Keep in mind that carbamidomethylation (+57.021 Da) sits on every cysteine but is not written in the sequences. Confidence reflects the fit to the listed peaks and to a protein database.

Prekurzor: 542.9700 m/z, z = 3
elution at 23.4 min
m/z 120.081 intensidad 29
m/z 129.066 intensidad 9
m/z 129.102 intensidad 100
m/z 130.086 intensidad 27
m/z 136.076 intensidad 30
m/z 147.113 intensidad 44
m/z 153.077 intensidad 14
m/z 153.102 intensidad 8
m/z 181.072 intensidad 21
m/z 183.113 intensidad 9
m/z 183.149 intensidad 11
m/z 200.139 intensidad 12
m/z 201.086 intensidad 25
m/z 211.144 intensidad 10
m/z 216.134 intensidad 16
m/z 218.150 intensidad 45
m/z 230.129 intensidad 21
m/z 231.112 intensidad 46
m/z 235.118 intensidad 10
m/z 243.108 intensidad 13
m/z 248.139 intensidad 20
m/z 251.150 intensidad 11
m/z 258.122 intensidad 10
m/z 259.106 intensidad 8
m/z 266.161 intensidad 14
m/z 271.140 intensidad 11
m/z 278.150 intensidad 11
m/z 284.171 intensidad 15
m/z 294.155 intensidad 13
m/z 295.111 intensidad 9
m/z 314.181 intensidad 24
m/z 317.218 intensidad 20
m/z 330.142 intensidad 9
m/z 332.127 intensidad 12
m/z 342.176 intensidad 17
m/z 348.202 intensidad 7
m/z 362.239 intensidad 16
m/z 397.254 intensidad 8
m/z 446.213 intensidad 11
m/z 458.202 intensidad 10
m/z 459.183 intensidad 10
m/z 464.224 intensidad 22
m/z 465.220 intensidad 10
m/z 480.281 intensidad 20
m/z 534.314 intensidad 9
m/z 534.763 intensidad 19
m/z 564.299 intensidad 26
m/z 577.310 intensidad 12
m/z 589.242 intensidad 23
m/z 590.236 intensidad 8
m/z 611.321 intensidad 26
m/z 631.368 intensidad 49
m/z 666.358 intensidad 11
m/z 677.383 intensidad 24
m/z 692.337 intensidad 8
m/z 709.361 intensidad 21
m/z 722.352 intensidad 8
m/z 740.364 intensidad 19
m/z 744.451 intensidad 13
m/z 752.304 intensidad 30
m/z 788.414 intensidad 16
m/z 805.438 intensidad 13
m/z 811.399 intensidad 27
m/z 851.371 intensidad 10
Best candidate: (carb)-HISTLNIQLSDSKK
Match confidence: fairly high
Theoretical neutral mass: 1625.8737 Da
Intensity explained: 35%
Backbone bonds with an ion: 8 of 13
Species: Homo sapiens
Observed mass: 1625.888 Da
Stretches of unproven order: S3-N6, S10-D11, S12-K13
Marked peaks: 147.113 -> y1 | 362.239 -> y3 | 564.299 -> y5 | 677.383 -> y6 | 805.438 -> y7 | 181.072 -> b1 | 294.155 -> b2 | 709.361 -> b6 | 129.102 -> y1-H2O | 130.086 -> y1-NH3 | 230.129 -> y4-H2O(2+) | 788.414 -> y7-NH3 | 464.224 -> b4-H2O | 577.310 -> b5-H2O | 692.337 -> b6-NH3 | 153.077 -> a1 | 266.161 -> a2

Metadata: The biological source of the sample is Homo sapiens. Sample conditions: material: lung tissue; clinical group: adjacent non-tumor lung; method: label-free LC-MS/MS, Q Exactive, basic reversed-phase fractionation; fraction: bRPLC fraction 11. Peptides were generated by digestion with trypsin. The fragments were produced by HCD.